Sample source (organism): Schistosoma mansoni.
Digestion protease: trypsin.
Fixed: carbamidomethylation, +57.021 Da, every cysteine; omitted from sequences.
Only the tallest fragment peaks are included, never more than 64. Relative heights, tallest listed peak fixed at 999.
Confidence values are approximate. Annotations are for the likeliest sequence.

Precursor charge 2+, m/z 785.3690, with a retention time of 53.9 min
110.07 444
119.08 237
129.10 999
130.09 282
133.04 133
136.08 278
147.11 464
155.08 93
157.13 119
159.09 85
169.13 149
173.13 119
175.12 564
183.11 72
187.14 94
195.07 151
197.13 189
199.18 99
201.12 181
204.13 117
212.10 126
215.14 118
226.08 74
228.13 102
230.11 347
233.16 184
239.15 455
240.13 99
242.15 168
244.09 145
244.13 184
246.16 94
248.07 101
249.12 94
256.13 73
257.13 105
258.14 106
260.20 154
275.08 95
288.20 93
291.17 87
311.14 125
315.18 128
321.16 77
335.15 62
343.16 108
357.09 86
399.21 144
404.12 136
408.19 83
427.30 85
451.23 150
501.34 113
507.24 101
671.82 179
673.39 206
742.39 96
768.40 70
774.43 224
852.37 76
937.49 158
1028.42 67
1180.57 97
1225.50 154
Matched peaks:
- 129.10: y1-H2O+
- 130.09: y1-NH3+
- 133.04: imm. C(cam)
- 136.08: imm. Y
- 147.11: y1+
- 212.10: b2-H2O+
- 230.11: b2+
- 260.20: y2+
- 404.12: int. CNE
- 501.34: y4+
- 673.39: y6+
- 774.43: y7+
- 937.49: y8+
- 1180.57: y10+
Hits:
1. TQCNEYTGDQIIK (prob. 90%)
Mass error: +6.0 ppm | Bond coverage: 8 of 12 | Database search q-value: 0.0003 | Neutral mass: 1568.723 Da | Order not shown by the fragments: T1-Q2, N4-E5, G8-D9, Q10-I11